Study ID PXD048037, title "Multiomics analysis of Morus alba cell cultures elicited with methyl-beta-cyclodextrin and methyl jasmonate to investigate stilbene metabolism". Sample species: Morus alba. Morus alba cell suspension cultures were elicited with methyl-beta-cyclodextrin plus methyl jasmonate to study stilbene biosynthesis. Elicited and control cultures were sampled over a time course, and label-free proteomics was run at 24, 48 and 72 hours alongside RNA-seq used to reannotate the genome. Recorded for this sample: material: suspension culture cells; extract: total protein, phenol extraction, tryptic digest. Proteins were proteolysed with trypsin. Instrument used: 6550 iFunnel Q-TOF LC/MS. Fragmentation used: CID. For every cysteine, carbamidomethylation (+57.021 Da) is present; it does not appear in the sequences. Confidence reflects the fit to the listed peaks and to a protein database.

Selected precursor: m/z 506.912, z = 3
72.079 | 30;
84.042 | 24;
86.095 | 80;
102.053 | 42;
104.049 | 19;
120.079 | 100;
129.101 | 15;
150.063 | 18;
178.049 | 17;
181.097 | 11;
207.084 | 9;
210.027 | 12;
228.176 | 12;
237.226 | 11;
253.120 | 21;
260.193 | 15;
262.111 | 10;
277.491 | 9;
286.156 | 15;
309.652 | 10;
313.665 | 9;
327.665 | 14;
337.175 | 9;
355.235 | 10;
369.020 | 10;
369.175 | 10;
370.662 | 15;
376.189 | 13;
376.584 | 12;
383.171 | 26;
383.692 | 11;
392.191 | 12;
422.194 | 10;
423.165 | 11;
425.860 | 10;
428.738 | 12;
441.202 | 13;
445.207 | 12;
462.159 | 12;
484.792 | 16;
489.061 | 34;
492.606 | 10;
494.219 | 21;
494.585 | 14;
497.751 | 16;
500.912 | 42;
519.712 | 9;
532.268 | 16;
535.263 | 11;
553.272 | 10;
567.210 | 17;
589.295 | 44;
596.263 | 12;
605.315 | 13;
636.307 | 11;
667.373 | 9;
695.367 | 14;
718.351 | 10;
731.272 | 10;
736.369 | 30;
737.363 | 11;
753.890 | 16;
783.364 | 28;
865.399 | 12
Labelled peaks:
* 376.189 = y4
* 532.268 = y6 +GV
* 589.295 = y7 +G
* 736.369 = y8 +F
* 865.399 = y9 +E
* 553.272 = b6
* 327.665 = b7++ +T
* 783.364 = b8 +E
* 392.191 = b8++
* 129.101 = y1-H2O
* 718.351 = y8-H2O
* 535.263 = b6-H2O
* 636.307 = b7-H2O
* 500.912 = prec-H2O+++
* 383.171 = internal-HSAS
* 72.079 = imm. V
* 86.095 = imm. L/I
* 120.079 = imm. F
First choice: GHSASLTEFGGVGDGK
Probability: 0.90
Modifications: none | Formula: C64H99N19O24 | Cleavages seen: 6 of 15